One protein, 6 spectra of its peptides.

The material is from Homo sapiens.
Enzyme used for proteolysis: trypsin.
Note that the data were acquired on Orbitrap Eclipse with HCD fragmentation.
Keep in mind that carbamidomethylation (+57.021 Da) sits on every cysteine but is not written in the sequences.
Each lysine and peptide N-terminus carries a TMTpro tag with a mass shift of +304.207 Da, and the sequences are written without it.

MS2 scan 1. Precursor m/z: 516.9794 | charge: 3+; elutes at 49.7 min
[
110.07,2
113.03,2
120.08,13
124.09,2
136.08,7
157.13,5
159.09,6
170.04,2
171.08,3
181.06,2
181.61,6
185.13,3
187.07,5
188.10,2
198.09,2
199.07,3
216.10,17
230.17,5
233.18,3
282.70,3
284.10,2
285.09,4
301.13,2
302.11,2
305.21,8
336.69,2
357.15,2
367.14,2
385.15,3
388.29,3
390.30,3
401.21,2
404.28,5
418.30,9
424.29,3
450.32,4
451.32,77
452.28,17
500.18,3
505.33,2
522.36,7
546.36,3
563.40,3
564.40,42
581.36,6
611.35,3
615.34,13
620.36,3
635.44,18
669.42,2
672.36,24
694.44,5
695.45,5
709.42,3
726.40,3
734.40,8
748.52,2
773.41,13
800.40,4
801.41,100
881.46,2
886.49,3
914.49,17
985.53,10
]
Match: FYGELALK
Estimated probability: 99%
Interpreted peaks: imm F at 120.08; imm Y at 136.08; int. LA-28 at 157.13; int. LA at 185.13; int. GE at 187.07; y(2)(2+) at 282.70; intact tag at 305.21; a(1) at 424.29; y(1) at 451.32; b(1) at 452.28; y(2) at 564.40; b(2) at 615.34; y(3) at 635.44; b(3) at 672.36; y(4) at 748.52; a(4) at 773.41; b(4) at 801.41; a(5) at 886.49; b(5) at 914.49; b(6) at 985.53

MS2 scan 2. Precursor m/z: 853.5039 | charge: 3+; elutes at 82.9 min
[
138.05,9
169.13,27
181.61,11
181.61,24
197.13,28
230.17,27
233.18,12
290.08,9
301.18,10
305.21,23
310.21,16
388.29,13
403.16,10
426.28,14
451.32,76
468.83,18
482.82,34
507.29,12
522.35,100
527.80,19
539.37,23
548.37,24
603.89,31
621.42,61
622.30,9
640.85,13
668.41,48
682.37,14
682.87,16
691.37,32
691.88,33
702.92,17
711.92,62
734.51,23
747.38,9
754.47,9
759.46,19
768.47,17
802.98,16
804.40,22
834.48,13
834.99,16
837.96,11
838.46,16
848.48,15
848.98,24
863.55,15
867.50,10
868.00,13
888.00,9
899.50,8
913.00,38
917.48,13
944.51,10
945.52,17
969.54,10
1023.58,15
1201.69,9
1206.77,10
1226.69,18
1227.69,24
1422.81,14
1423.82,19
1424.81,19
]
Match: KNILEESLCELVAK
Estimated probability: 99%
Interpreted peaks: int. CE at 290.08; intact tag at 305.21; int. LCE at 403.16; b(2)(2+) at 426.28; y(1) at 451.32; b(3)(2+) at 482.82; y(2) at 522.35; b(4)(2+) at 539.37; b(5)(2+) at 603.89; y(3) at 621.42; b(6)(2+) at 668.41; b(7)-18(2+) at 702.92; b(7)(2+) at 711.92; y(4) at 734.51; b(8)-18(2+) at 759.46; b(8)(2+) at 768.47; b(9)(2+) at 848.48; b(9)(2+)+i at 848.98; y(5) at 863.55; b(10)(2+) at 913.00; b(11)(2+) at 969.54; y(6) at 1023.58; b(5) at 1206.77

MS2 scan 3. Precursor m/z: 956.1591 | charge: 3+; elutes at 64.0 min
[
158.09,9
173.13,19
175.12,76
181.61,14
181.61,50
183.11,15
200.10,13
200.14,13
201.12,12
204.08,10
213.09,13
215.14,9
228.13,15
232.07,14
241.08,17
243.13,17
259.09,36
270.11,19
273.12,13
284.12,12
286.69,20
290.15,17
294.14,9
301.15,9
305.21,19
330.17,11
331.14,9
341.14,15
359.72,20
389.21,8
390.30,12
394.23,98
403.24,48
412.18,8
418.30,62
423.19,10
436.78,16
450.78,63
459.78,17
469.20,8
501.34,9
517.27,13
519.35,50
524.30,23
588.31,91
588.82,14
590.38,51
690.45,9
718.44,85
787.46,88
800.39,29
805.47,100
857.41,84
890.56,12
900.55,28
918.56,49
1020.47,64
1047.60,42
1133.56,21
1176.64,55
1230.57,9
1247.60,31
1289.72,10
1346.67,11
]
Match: ITAQSIEELCAVNLYGPDAQVDR
Estimated probability: 99%
Interpreted peaks: y(1)-17 at 158.09; int. SI-28 at 173.13; y(1) at 175.12; int. SI-18 at 183.11; int. AQ at 200.10; int. NL-28 at 200.14; int. SI at 201.12; int. CA-28 at 204.08; int. PD at 213.09; int. IE-28 at 215.14; int. NL at 228.13; int. CA at 232.07; int. EE-18 at 241.08; int. IE at 243.13; int. EE at 259.09; int. GPD at 270.11; y(2)-17 at 273.12; int. PDA at 284.12; y(2) at 290.15; int. TAQ at 301.15; intact tag at 305.21; int. SIE at 330.17; int. CAV at 331.14; int. GPDA at 341.14; y(3) at 389.21; a(1) at 390.30; int. PDAQ at 412.18; b(1) at 418.30; b(2)-18 at 501.34; y(4) at 517.27; b(2) at 519.35; y(5) at 588.31; b(3) at 590.38; a(4) at 690.45; b(4) at 718.44; b(5)-18 at 787.46; y(7) at 800.39; b(5) at 805.47; y(8) at 857.41; a(6) at 890.56; b(6)-18 at 900.55; b(6) at 918.56; y(9) at 1020.47; b(7) at 1047.60; y(10) at 1133.56; b(8) at 1176.64; y(11)-17 at 1230.57; y(11) at 1247.60; b(9) at 1289.72; y(12) at 1346.67

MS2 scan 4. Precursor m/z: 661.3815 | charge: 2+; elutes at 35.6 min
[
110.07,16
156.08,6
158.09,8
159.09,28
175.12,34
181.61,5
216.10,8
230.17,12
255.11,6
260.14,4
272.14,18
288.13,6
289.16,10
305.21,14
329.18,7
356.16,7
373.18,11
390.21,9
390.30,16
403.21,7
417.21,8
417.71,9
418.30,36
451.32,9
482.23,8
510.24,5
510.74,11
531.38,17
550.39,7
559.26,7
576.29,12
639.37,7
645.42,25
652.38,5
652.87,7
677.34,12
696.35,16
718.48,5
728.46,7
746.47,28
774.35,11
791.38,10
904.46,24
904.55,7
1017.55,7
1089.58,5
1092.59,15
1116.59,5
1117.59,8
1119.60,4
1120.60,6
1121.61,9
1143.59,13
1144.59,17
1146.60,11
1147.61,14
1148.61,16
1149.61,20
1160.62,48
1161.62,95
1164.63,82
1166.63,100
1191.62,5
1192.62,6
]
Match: LLNTWTNR
Estimated probability: 99%
Interpreted peaks: y(1)-17 at 158.09; imm W at 159.09; y(1) at 175.12; y(2)-17 at 272.14; y(2) at 289.16; intact tag at 305.21; int. LNT at 329.18; y(3)-17 at 373.18; y(3) at 390.21; a(1) at 390.30; b(1) at 418.30; b(2) at 531.38; y(4)-17 at 559.26; y(4) at 576.29; b(3) at 645.42; p-18(2+) at 652.38; p-17(2+) at 652.87; y(5) at 677.34; a(4) at 718.48; b(4)-18 at 728.46; b(4) at 746.47; y(6)-17 at 774.35; y(6) at 791.38; y(7) at 904.46

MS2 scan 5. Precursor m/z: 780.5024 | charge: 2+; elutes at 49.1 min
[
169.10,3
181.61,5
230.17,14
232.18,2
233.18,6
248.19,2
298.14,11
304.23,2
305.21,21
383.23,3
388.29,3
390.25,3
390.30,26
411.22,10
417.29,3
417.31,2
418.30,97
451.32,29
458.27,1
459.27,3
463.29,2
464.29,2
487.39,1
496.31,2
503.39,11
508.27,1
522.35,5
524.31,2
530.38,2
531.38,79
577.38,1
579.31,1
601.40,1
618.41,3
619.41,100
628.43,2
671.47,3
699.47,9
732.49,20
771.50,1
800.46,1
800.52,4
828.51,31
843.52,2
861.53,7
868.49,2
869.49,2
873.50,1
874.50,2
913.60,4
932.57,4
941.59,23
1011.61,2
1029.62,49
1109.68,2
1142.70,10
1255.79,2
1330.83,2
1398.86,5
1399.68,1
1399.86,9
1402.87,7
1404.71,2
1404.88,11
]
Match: LLPAELPAK
Estimated probability: 99%
Interpreted peaks: int. PA at 169.10; int. PAE at 298.14; intact tag at 305.21; a(1) at 390.30; int. LPAE at 411.22; b(1) at 418.30; y(1) at 451.32; y(6)-17(2+) at 458.27; a(2) at 503.39; int. PAELP at 508.27; y(2) at 522.35; b(2) at 531.38; int. PAELPA at 579.31; y(3)-18 at 601.40; y(3) at 619.41; b(3) at 628.43; a(4) at 671.47; b(4) at 699.47; y(4) at 732.49; p-18(2+) at 771.50; a(5) at 800.52; b(5) at 828.51; y(5)-18 at 843.52; y(5) at 861.53; a(6) at 913.60; y(6) at 932.57; b(6) at 941.59; y(7)-18 at 1011.61; y(7) at 1029.62; b(8) at 1109.68; y(8) at 1142.70

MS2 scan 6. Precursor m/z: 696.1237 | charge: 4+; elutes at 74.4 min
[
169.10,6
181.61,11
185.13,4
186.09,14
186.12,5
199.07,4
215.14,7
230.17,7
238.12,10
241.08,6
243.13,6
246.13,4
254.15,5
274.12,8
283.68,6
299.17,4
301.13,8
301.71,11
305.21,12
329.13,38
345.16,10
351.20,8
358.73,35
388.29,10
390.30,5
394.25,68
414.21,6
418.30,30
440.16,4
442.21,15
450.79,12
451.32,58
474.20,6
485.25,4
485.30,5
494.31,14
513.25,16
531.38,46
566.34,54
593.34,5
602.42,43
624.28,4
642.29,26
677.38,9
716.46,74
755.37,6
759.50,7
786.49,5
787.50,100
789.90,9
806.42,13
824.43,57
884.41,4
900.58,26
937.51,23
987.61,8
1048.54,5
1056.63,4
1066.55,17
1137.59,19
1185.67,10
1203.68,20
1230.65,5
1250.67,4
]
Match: IIANALSSEPACLAEIEEDK
Estimated probability: 99%
Interpreted peaks: int. PA at 169.10; int. IA at 185.13; int. AN at 186.09; int. EI-28 at 215.14; int. EI at 243.13; int. CL-28 at 246.13; int. CL at 274.12; y(2)(2+) at 283.68; int. IAN at 299.17; intact tag at 305.21; int. PAC at 329.13; int. ACL at 345.16; a(1) at 390.30; b(1) at 418.30; int. PACL at 442.21; y(1) at 451.32; int. CLAE at 474.20; int. PACLA at 513.25; b(2) at 531.38; y(2) at 566.34; b(3) at 602.42; int. PACLAE at 642.29; y(3)-18 at 677.38; b(4) at 716.46; a(5) at 759.50; b(5) at 787.50; y(11)(2+) at 789.90; y(4)-18 at 806.42; y(4) at 824.43; b(6) at 900.58; y(5) at 937.51; b(7) at 987.61; y(6)-18 at 1048.54; b(8)-18 at 1056.63; y(6) at 1066.55; y(7) at 1137.59; b(9)-18 at 1185.67; b(9) at 1203.68; y(8) at 1250.67

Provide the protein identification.
DNA-dependent protein kinase catalytic subunit (PRKDC, P78527).